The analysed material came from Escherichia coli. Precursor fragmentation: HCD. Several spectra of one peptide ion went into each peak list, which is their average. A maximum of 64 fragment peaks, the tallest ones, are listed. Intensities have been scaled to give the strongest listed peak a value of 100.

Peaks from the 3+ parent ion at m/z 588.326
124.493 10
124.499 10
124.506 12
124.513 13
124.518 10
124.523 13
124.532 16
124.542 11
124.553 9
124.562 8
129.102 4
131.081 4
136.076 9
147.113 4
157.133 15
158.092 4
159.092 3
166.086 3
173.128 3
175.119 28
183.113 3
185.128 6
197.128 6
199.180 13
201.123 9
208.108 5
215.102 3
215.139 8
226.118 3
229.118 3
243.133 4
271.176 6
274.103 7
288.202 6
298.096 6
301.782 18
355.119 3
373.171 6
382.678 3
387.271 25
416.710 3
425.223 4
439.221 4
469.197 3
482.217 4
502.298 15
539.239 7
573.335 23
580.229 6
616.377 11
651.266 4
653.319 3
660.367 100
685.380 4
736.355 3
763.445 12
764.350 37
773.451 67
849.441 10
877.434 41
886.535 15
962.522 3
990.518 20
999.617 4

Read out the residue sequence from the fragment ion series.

The precursor has m/z 588.326 and charge 3+, which gives a neutral mass of 1761.956 Da.

With water plus a proton (19.018) as the starting point, the y ladder from the C-terminus reads:
y1 175.119: +156.101 = R
y2 288.202: +113.083 = L/I
y3 387.271: +99.069 = V
y4 502.298: +115.027 = D
y5 573.335: +71.037 = A
y6 660.367: +87.032 = S
y7 773.451: +113.084 = L/I
y8 886.535: +113.084 = L/I
y9 999.617: +113.082 = L/I
What is left from the last y ion to MH+: 763.35 = an unread stretch

b series (read from the N-terminus; start 1.007, a proton):
b2 185.128: +184.121 = maybe A + L/I; order not shown
b 482.217: +297.089 = an unread stretch
b 539.239: +57.022 = G
b 764.350: +225.111 = maybe P + Q; order not shown
b 877.434: +113.084 = L/I
b 990.518: +113.084 = L/I

That gives [184.121][297.089]G[225.111]LLLSADVLR; these steps do not settle the rest. Leu and Ile weigh the same, so both are written L.

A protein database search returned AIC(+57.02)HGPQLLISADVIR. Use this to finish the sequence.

AI accounts for the 184.121 gap (calc. 184.121).
C(+57.02)H accounts for the 297.089 gap (calc. 297.090).
PQ accounts for the 225.111 gap (calc. 225.111).
Whole peptide: calculated 1761.956 Da, measured 1761.956.

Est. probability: 0.99
Peaks accounted for: a2 (157.133); y1-NH3 (158.092); int. IS-CO (173.128); y1 (175.119); int. IS-H2O (183.113); b2 (185.128); int. IS (201.123); int. DV (215.102); int. PQ (226.118); y2-NH3 (271.176); int. SAD (274.103); y2 (288.202); int. C(+57.02)H (298.096); int. C(+57.02)HG (355.119); int. SADV (373.171); b7++ (382.678); y3 (387.271); b8++ (439.221); b4 (482.217); y4 (502.298); b5 (539.239); y5 (573.335); y6 (660.367); a7 (736.355); b7 (764.350); y7 (773.451); a8 (849.441); b8 (877.434); y8 (886.535); a9 (962.522); b9 (990.518); y9 (999.617)